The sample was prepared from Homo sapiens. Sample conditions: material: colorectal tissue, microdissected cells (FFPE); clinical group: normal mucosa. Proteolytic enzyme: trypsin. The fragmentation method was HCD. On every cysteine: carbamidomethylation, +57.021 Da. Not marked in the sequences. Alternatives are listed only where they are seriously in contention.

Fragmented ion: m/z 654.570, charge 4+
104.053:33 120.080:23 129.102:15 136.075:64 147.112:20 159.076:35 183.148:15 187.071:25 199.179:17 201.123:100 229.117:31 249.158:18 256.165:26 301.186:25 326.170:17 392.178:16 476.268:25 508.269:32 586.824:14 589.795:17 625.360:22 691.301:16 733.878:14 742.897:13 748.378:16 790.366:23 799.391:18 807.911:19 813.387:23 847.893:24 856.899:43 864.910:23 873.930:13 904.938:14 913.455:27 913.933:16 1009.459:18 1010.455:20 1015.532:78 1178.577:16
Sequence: DLYANNVLSGGTTMYPGIADRMQK - fairly confident
Intensity explained: 65%
Backbone bonds with an ion: 10 of 23
Stretches of unproven order: D1-L2, A4-N6, G10-M14, P16-I18, A19-Q23
Fragment ions:
* 147.112 = y1
* 748.378 = y6
* 1015.532 = y9
* 508.269 = y9²⁺
* 1178.577 = y10
* 589.795 = y10²⁺
* 813.387 = y15²⁺
* 856.899 = y16²⁺
* 913.455 = y17²⁺
* 229.117 = b2
* 392.178 = b3
* 691.301 = b6
* 790.366 = b7
* 129.102 = y1-H2O
* 847.893 = y16-H2O²⁺
* 904.938 = y17-NH3²⁺
* 201.123 = a2
* 159.076 = GT internal
* 187.071 = AD internal
* 104.053 = immonium M
* 136.075 = immonium Y